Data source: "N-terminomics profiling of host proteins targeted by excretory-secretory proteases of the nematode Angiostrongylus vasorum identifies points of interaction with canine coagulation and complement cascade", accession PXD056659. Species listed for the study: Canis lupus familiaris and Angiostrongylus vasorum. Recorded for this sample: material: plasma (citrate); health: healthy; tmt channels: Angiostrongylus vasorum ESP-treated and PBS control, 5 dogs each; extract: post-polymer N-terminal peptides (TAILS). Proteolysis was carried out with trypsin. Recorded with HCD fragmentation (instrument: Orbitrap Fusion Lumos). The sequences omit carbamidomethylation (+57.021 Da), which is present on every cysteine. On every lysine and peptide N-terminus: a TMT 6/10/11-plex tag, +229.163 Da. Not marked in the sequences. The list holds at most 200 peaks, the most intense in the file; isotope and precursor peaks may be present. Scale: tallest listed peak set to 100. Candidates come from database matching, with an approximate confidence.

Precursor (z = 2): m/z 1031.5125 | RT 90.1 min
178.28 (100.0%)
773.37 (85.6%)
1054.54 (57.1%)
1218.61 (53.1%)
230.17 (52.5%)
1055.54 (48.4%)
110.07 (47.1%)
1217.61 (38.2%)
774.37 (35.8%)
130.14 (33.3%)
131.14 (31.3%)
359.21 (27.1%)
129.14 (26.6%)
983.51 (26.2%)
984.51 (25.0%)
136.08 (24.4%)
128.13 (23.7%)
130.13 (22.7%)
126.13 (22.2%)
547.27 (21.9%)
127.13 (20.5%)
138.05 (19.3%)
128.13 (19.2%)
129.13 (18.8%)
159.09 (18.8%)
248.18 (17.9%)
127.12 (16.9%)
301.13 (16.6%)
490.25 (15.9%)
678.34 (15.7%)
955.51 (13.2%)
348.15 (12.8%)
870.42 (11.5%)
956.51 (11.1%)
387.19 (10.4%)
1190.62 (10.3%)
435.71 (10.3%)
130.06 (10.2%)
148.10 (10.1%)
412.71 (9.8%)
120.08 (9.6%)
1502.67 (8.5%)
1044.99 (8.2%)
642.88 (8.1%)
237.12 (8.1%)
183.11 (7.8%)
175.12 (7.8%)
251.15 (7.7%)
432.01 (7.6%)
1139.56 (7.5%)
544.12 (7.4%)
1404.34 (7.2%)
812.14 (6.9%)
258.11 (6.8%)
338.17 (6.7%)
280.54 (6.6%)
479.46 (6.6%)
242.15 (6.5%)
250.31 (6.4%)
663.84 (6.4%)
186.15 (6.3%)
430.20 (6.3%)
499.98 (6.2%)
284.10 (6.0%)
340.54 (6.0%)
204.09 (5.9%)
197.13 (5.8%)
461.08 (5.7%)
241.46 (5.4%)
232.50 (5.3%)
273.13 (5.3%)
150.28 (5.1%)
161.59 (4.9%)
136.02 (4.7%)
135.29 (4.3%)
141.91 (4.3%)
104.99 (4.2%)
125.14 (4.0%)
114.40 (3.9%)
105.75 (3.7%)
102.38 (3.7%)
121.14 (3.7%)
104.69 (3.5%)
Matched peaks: 338.17 is y3 +VGY, 359.21 is b1 +E, 490.25 is b2 +M, 547.27 is b3 +G, 773.37 is b5 +PE, 870.42 is b6 +P, 983.51 is b7 +L, 1054.54 is b8 +A, 1217.61 is b9 +Y, 955.51 is a7, 110.07 is imm H, 136.08 is imm Y, 230.17 is intact tag, 126.13 is tag reporter, 127.12 is tag reporter, 127.13 is tag reporter, 128.13 is tag reporter, 128.13 is tag reporter, 129.13 is tag reporter, 129.14 is tag reporter, 130.13 is tag reporter, 130.14 is tag reporter, 131.14 is tag reporter, 774.37 is b5 M+1, 956.51 is a7 M+1, 984.51 is b7 M+1, 1055.54 is b8 M+1, 1218.61 is b9 M+1
Candidate: EMGPEPLAYHIQEVGY - secure, 99%
PTMs: only the fixed ones | Molecular formula: C91[13C]4H141N20[15N]O28S | Mass error: +1.2 ppm | Measured neutral mass: 2061.010 Da | Residues the ladder does not order: P4-E5, H10-E13, V14-Y16